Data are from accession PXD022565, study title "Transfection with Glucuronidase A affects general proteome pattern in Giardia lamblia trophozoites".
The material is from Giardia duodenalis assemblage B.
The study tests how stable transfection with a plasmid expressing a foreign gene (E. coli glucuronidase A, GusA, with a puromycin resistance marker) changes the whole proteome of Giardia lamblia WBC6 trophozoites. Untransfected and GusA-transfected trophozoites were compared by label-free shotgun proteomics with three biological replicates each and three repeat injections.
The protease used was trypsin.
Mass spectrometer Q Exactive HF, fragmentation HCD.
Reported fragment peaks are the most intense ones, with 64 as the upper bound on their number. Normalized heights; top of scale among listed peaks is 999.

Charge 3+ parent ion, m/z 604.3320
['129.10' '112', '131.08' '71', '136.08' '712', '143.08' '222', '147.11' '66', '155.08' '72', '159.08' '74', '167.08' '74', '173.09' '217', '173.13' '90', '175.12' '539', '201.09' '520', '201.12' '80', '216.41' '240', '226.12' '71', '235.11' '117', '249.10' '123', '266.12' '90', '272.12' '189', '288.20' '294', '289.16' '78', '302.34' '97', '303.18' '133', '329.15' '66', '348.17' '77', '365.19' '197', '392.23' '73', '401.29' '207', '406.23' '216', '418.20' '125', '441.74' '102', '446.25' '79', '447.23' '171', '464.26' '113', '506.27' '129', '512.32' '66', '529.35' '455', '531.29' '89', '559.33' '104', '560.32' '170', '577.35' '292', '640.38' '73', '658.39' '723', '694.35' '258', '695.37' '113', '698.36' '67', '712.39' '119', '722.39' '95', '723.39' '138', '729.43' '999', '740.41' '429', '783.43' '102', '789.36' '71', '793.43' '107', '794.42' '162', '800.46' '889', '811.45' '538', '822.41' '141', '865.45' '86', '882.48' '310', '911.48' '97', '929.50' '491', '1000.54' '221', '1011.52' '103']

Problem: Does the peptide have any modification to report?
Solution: No, nothing to report.

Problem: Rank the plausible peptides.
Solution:
  QHVVLYAAEAAEQILR	99%

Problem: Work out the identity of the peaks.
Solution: 729.43 = y6 | 800.46 = y7 | 658.39 = y5 | 136.08 = imm(Y) | 175.12 = y1 | 811.45 = b7 | 201.09 = AE internal | 929.50 = y8 | 529.35 = y4 | 740.41 = b6 | 882.48 = b8 | 288.20 = y2 | 577.35 = b5 | 143.08 = AA internal | 1000.54 = y9 | 173.09 = AE-CO internal | 406.23 = b7++ | 401.29 = y3 | 365.19 = b3 | 272.12 = AAE internal | 447.23 = b4-NH3 | 560.32 = b5-NH3 | 794.42 = b7-NH3 | 723.39 = b6-NH3 | 506.27 = b9++ | 249.10 = b2-NH3 | 712.39 = y6-NH3 | 235.11 = YA internal | 464.26 = b4 | 793.43 = b7-H2O | 559.33 = b5-H2O | 1011.52 = b9 | 783.43 = y7-NH3 | 441.74 = b8++ | 911.48 = y8-H2O | 722.39 = b6-H2O | 266.12 = b2 | 865.45 = b8-NH3 | 446.25 = b4-H2O | 348.17 = b3-NH3 | 640.38 = y5-H2O | 512.32 = y4-NH3 | 329.15 = AEQ internal

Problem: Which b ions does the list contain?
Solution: b2, b3, b4, b5, b6, b7, b8 and b9.

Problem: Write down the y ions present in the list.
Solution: y1, y2, y3, y4, y5, y6, y7, y8 and y9.

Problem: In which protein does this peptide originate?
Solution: CCT-beta (QR46_4796, A0A132NMI2), residues 442 to 457.